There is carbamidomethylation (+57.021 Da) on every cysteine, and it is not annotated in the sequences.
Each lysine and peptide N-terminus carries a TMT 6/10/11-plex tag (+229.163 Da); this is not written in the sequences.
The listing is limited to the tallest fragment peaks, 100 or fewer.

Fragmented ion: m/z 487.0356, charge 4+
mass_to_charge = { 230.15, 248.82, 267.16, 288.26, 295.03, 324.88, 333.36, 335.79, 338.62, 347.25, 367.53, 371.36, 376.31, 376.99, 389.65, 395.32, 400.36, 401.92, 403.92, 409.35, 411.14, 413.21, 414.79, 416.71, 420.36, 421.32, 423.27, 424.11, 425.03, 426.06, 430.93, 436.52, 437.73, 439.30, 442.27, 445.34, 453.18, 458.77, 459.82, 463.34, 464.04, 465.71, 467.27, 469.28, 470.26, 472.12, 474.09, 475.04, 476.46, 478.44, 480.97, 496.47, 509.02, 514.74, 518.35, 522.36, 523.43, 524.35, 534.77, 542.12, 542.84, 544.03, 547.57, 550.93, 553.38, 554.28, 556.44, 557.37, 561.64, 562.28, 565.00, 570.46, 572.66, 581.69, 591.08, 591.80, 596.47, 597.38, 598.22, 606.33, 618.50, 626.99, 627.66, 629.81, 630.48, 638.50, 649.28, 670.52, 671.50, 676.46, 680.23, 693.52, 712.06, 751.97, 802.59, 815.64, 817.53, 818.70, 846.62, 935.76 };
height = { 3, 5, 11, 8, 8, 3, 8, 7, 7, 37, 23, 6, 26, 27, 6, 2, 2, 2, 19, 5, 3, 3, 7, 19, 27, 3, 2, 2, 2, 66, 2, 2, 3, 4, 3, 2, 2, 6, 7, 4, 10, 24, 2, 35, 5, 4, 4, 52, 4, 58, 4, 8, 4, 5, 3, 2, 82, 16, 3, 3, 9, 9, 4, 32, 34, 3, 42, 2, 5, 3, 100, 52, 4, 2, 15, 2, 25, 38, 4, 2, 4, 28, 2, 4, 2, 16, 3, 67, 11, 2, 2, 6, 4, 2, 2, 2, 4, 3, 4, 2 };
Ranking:
  VLNHLANHFFFK (0.99)
PTMs: only the fixed ones; Molecular formula: C89[13C]8H143N21[15N]2O19; Calculated monoisotopic mass: 1944.1140 Da; Precursor error: -0.3 ppm; Protein: RNA polymerase-associated protein CTR9 homolog (CTR9, Q6PD62); Position in protein: 271-282; Organism: Homo sapiens; Residues the ladder does not order: V1-N3, A6-N7
Explained peaks: 376.31 = y_1; 523.43 = y_2; 670.52 = y_3; 817.53 = y_4; 570.46 = y_7²⁺; 626.99 = y_8²⁺; 464.04 = y_9³⁺; 556.44 = b_3; 693.52 = b_4; 347.25 = b_4²⁺; 403.92 = b_5²⁺; 496.47 = b_7²⁺; 565.00 = b_8²⁺; 376.99 = b_8³⁺; 638.50 = b_9²⁺; 426.06 = b_9³⁺; 475.04 = b_10³⁺; 524.35 = y_2 isotope; 557.37 = b_3 isotope; 671.50 = y_3 isotope

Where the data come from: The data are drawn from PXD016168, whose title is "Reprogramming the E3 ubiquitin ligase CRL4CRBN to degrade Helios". The sample derives from Homo sapiens. Sample conditions: run type: fraction series; strain: Jurkat; material: cells; health: T-cell acute lymphoblastic leukemia cell line; time: 4 hours; tmt channels: vehicle (DMSO) x3, ALV1 1 µM, ALV2 1 µM; fraction: 20. Digest: trypsin. Acquisition details: instrument Orbitrap Fusion Lumos, fragmentation CID. Fragment tolerance: 0.5 m/z.